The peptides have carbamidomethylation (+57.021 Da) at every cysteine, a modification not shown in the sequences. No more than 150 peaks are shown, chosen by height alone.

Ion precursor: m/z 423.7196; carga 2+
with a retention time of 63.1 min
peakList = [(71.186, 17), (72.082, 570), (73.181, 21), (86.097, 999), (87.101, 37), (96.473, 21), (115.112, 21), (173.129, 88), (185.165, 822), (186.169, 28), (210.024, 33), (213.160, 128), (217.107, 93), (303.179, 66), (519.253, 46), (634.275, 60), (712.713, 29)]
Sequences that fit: {"VLDSEQR": "90%"}
Modified residues: none
Theoretical neutral mass: 845.4243 Da
Error: +0.4 ppm
Matched intensity: 89%
Bond coverage: 3 of 6
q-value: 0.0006
Stretches of unproven order: V1-L2, S4-E5, Q6-R7
Peak identities:
303.179	y2+ +QR
519.253	y4+ +SE
634.275	y5+ +D
213.160	b2+ +VL
185.165	a2+
72.082	imm. V
86.097	imm. L/I
87.101	imm. L/I isotope
186.169	a2+ isotope

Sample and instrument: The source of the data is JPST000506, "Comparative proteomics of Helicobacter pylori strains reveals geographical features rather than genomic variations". Recorded for this sample: organism: Helicobacter pylori. Enzymatic digestion was performed using trypsin.